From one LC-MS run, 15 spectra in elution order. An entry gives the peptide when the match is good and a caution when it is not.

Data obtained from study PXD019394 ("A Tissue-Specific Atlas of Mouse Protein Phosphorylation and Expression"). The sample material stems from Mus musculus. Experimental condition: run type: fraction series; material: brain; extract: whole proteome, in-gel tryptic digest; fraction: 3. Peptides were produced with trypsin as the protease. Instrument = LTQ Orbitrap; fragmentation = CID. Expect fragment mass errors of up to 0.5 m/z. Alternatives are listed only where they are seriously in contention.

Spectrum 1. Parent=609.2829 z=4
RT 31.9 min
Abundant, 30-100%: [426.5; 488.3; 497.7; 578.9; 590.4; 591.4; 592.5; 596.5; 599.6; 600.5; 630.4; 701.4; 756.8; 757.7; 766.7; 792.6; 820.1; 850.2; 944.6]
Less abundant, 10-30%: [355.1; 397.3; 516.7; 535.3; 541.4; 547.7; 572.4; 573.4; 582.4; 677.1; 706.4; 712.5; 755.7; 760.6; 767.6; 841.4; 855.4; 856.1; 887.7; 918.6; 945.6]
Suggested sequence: HYQAVHDAGN(deam)DSGHGGEAGLALTR - 0.85 / HYQ(deam)AVHDAGNDSGHGGEAGLALTR - 0.10
Same sequence; the site is what is uncertain.
Intensity explained: 44%
Fragment annotation, assuming the first: 426.5 is b7(2+) | 497.7 is b14(3+) | 516.7 is b15(3+) | 541.4 is y11(2+) | 547.7 is b10(2+) | 573.4 is y5 | 578.9 is b17(3+) | 582.4 is b5-NH3 | 630.4 is y6 | 701.4 is y7 | 756.8 is y16(2+) | 766.7 is y23(3+) | 792.6 is y17(2+) | 850.2 is y18(2+) | 887.7 is y9 | 918.6 is y19(2+) | 944.6 is y10 | 945.6 is y10 isotope

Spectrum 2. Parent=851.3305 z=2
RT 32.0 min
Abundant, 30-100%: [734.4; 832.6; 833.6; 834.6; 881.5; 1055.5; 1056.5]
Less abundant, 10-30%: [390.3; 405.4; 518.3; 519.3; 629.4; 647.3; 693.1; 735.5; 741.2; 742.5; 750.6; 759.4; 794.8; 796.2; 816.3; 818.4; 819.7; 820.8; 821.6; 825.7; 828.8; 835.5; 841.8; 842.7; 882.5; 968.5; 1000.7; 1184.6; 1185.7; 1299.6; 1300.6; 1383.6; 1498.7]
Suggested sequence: SDAEDEC(pam)FSQEADGK - 0.75
Fragment annotation: 390.3 is y4 | 518.3 is b5 | 519.3 is y5 | 629.4 is y6-H2O or b6-H2O | 647.3 is b6 or y6 | 734.4 is y7 | 735.5 is y7 isotope | 750.6 is y13(2+) | 881.5 is y8 | 882.5 is y8 isotope | 968.5 is b8 | 1055.5 is y9 | 1056.5 is y9 isotope | 1184.6 is y10 | 1185.7 is y10 isotope | 1299.6 is y11 | 1300.6 is y11 isotope | 1383.6 is b12 | 1498.7 is b13

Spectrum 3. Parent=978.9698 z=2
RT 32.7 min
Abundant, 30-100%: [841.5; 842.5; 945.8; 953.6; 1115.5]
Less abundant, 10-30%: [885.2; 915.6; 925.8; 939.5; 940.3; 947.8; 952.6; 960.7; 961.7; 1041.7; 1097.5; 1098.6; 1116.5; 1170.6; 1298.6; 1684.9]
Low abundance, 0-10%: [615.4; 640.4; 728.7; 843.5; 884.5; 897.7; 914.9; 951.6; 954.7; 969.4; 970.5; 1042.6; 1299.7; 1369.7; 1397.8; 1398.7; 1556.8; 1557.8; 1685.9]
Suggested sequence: ETTQVVQEAEPESGAQPR with an M+1 precursor - 0.90
Intensity explained: 57%
Fragment annotation: 615.4 is y6 | 640.4 is b6-H2O | 841.5 is y8 | 842.5 is y8 isotope | 897.7 is b8-H2O | 915.6 is b8 | 952.6 is y9-H2O | 970.5 is y9 | 1041.7 is y10 | 1042.6 is y10 isotope | 1097.5 is b10-H2O | 1098.6 is b10-NH3 | 1115.5 is b10 | 1116.5 is b10 isotope | 1170.6 is y11 | 1298.6 is y12 | 1299.7 is y12 isotope | 1397.8 is y13 | 1556.8 is b15 | 1557.8 is b15 isotope | 1684.9 is b16 | 1685.9 is b16 isotope

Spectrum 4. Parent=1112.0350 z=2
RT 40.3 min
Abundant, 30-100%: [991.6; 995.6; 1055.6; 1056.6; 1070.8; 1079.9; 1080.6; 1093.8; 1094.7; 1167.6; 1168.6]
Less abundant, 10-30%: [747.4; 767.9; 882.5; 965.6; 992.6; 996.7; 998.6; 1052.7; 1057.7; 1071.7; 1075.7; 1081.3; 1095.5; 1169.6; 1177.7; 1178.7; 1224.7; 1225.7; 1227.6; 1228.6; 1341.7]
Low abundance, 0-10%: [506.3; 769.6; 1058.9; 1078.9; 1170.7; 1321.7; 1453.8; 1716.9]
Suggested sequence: HISSSQELLGDGPPGPGSPM(ox)SR with an M+1 precursor - 0.90
Intensity explained: 51%
Fragment annotation: 506.3 is y4 | 747.4 is y7 | 769.6 is b7 | 882.5 is b8 | 995.6 is b9 | 996.7 is b9 isotope | 998.6 is y10 | 1052.7 is b10 | 1055.6 is y11 | 1056.6 is y11 isotope | 1167.6 is b11 | 1168.6 is b11 isotope | 1224.7 is b12 | 1225.7 is b12 isotope | 1227.6 is y13 | 1321.7 is b13 | 1453.8 is y15 | 1716.9 is b18

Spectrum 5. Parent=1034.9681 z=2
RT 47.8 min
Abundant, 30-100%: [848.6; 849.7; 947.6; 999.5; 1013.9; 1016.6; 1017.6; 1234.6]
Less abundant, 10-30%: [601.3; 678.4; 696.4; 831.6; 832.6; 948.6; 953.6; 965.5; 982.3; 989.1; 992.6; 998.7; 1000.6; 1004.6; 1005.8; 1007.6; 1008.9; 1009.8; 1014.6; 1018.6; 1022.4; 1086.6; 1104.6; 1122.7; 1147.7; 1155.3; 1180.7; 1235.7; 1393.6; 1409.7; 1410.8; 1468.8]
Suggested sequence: PASDTESFSLSPSAESVSDR - 0.90
Intensity explained: 39%
Fragment annotation: 601.3 is b6 | 832.6 is y8-H2O | 947.6 is y9 | 948.6 is y9 isotope | 1017.6 is b10-H2O or y10-NH3 | 1104.6 is b11-H2O | 1122.7 is b11 | 1147.7 is y11 | 1234.6 is y12 | 1235.7 is y12 isotope | 1468.8 is y14

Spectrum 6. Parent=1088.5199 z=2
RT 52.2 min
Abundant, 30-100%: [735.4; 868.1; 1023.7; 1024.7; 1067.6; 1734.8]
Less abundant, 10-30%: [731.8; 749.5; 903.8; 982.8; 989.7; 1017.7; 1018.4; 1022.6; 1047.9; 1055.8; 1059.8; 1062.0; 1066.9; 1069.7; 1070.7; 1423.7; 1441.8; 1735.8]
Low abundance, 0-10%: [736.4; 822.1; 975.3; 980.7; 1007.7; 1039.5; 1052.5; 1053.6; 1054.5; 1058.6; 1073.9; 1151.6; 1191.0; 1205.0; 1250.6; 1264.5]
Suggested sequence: VVATAPGC(cam)GVIEC(pam)IPDC(cam)TSR - 0.40
Fragment annotation: 735.4 is y6 | 736.4 is y6 isotope | 868.1 is y15(2+) | 903.8 is y16(2+) | 980.7 is y18-H2O(2+) | 989.7 is y18(2+) | 1007.7 is b11-H2O | 1022.6 is y8 | 1151.6 is y9 | 1264.5 is y10 | 1423.7 is b14-H2O | 1441.8 is b14 | 1734.8 is y15 | 1735.8 is y15 isotope

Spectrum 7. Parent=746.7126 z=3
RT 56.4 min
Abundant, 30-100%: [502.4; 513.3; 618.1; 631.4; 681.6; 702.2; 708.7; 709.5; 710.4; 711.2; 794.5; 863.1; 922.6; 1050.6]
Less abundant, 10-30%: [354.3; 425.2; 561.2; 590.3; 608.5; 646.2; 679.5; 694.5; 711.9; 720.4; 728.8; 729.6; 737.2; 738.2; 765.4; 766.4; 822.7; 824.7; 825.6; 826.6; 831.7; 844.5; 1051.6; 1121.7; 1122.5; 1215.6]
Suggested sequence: AELFESPQEQQGALPVPGPSR with an M+1 precursor - 0.45 / AELFESPQEQQ(deam)GALPVPGPSR - 0.05 / AELFESPQEQ(deam)QGALPVPGPSR - 0.05
Either deamidation, or the instrument picked a heavier isotope.
Fragment annotation, assuming the first: 513.3 is y5 | 590.3 is b5 | 708.7 is b13(2+) | 709.5 is y7 | 710.4 is y7 isotope | 765.4 is b14(2+) | 822.7 is y8 | 824.7 is y16(2+) | 863.1 is b16(2+)

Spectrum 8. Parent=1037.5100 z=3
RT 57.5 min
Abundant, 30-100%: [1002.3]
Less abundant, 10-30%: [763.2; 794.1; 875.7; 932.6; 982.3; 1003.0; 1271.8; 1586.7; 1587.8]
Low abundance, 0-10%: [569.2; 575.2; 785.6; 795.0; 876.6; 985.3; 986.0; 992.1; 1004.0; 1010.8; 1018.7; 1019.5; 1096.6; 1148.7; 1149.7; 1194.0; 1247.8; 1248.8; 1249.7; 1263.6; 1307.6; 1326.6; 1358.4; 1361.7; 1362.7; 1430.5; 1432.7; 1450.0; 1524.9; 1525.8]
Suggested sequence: VLSANLHGGSLVVNYPYDDNEQGVATYSK - 0.90
Intensity explained: 47%
Fragment annotation: 569.2 is y5 | 763.2 is b15(2+) | 794.1 is y14(2+) | 875.7 is y15(2+) | 932.6 is y16(2+) | 982.3 is y9 or y17(2+) | 1096.6 is y10 | 1148.7 is b12 | 1149.7 is b12 isotope | 1247.8 is b13 | 1248.8 is b13 isotope | 1271.8 is b24(2+) | 1326.6 is y12 | 1361.7 is b14 | 1362.7 is b14 isotope | 1450.0 is y27(2+) | 1524.9 is b15 | 1525.8 is b15 isotope | 1586.7 is y14 | 1587.8 is y14 isotope

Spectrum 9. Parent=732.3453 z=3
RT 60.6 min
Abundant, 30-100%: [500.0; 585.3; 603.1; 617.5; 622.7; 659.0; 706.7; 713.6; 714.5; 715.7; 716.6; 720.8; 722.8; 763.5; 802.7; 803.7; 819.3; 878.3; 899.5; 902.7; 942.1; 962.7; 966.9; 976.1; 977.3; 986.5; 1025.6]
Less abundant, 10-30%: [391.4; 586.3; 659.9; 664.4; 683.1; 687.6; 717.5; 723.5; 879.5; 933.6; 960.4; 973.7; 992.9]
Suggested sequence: SR(cit)PQTGNEADLFDSGDIFPK - 0.20 / SRPQTGN(deam)EADLFDSGDIFPK - 0.20 / SRPQ(deam)TGNEADLFDSGDIFPK - 0.10 / SRPQTGNEADLFDSGDIFPK with an M+1 precursor - 0.10
Fragment annotation, assuming the first: 391.4 is y3 | 763.5 is y7 | 878.3 is y8 | 879.5 is y8 isotope | 976.1 is y18(2+)

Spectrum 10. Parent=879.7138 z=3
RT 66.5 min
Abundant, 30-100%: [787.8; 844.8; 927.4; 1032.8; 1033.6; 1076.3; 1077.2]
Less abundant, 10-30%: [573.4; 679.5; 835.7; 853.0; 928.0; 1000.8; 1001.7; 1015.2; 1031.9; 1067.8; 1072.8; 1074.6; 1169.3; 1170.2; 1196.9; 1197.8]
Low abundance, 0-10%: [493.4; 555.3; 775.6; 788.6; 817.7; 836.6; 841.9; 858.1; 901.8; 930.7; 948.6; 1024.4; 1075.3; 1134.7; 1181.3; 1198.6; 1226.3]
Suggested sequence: GGAGGWSPSDSDHYQ(deam)WLQVDFGNR - 0.70 / GGAGGWSPSDSDHYQWLQVDFGNR with an M+1 precursor - 0.10
Either deamidation, or the instrument picked a heavier isotope.
Fragment annotation, assuming the first: 493.4 is y4 | 555.3 is b7-H2O | 573.4 is b7 | 835.7 is y7 | 836.6 is y7 isotope | 841.9 is y22(3+) | 930.7 is y8-H2O | 948.6 is y8 | 1032.8 is y17(2+) | 1067.8 is y18-H2O(2+) | 1074.6 is b12 | 1076.3 is y18(2+) | 1134.7 is y9

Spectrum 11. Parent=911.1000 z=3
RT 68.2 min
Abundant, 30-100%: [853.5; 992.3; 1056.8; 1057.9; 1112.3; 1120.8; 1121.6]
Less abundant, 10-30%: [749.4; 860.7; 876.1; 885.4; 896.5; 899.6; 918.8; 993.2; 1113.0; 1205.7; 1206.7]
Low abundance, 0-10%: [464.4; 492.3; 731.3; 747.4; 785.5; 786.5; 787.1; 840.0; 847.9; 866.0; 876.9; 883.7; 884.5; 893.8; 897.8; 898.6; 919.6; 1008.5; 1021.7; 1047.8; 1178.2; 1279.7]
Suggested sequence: SSFGIQEFPAC(cam)IQASPVHFPN(deam)GSPR - 0.35
Fragment annotation: 492.3 is b5 | 731.3 is b7-H2O | 747.4 is y20(3+) | 749.4 is b7 | 785.5 is y21(3+) | 853.5 is y23(3+) | 896.5 is b8 | 918.8 is y17(2+) | 992.3 is y18(2+) | 1056.8 is y19(2+) | 1120.8 is y20(2+) | 1178.2 is b22-H2O(2+) | 1205.7 is y22(2+)

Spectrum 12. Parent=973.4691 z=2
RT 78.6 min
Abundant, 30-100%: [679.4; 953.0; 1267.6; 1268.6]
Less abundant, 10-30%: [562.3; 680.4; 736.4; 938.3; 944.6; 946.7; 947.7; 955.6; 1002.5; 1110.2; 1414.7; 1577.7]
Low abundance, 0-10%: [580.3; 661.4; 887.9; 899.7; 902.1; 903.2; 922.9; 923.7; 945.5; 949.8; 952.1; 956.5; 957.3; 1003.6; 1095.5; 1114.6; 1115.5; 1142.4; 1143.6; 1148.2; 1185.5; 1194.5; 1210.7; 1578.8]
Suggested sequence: no peptide assigned

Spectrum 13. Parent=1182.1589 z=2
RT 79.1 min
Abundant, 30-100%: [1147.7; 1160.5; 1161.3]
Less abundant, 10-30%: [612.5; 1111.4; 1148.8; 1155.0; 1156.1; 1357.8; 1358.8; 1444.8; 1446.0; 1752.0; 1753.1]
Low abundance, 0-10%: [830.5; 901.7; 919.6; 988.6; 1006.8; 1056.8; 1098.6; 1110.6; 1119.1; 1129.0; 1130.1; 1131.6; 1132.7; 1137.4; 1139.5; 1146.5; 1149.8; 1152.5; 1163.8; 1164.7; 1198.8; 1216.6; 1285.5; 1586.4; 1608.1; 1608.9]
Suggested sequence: VLLTDTLYSPLPPDLLPPEAAK - 0.90
Intensity explained: 39%
Fragment annotation: 612.5 is y6 | 901.7 is b8-H2O | 919.6 is b8 | 988.6 is b9-H2O | 1147.7 is y11 | 1148.8 is y11 isotope | 1198.8 is b11-H2O | 1216.6 is b11 | 1357.8 is y13 | 1358.8 is y13 isotope | 1444.8 is y14 | 1446.0 is y14 isotope | 1608.1 is y15 | 1608.9 is y15 isotope | 1752.0 is b16 | 1753.1 is b16 isotope

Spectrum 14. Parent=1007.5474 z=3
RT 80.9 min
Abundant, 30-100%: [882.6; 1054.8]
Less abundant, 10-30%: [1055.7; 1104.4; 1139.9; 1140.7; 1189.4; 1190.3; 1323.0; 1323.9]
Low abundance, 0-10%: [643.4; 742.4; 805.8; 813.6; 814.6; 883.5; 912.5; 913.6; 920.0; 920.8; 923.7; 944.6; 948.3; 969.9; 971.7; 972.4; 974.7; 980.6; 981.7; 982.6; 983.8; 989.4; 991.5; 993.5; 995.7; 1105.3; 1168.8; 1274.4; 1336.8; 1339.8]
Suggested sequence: DFLPGLVAVSPGQEPSRPFN(deam)LLPLC(cam)PAK - 0.50 / DFLPGLVAVSPGQEPSRPFNLLPLC(cam)PAK with an M+1 precursor - 0.35
Either deamidation, or the instrument picked a heavier isotope.
Fragment annotation, assuming the first: 643.4 is b6 | 742.4 is b7 | 813.6 is b8 | 814.6 is b8 isotope | 882.6 is y25(3+) | 912.5 is b9 | 913.6 is b9 isotope | 1054.8 is y19(2+) | 1104.4 is y20(2+) | 1139.9 is y21(2+) | 1168.8 is b22(2+) | 1189.4 is y22(2+) | 1323.0 is y25(2+)

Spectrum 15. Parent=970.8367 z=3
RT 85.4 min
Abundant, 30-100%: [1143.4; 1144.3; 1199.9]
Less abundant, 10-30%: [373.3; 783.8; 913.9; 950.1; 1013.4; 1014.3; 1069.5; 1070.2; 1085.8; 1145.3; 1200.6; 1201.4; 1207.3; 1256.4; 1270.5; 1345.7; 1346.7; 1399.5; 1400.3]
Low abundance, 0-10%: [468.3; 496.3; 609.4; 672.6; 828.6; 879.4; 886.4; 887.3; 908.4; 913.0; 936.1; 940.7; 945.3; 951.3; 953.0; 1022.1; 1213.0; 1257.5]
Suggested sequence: IN(deam)GNLIFLVTGIHGDPYNAIDAIDPEK - 0.60 / INGNLIFLVTGIHGDPYN(deam)AIDAIDPEK - 0.20 / INGN(deam)LIFLVTGIHGDPYNAIDAIDPEK - 0.05
Same sequence; the site is what is uncertain.
Fragment annotation, assuming the first: 373.3 is y3 | 496.3 is b5-NH3 | 672.6 is y6 | 783.8 is b15(2+) | 886.4 is b8 | 913.0 is y17(2+) | 913.9 is b17(2+) | 1013.4 is y19(2+) | 1069.5 is y20(2+) or b10-NH3 | 1085.8 is y10 | 1143.4 is y21(2+) | 1199.9 is y22(2+) | 1256.4 is y23(2+) | 1345.7 is y12 | 1346.7 is y12 isotope | 1399.5 is y26(2+)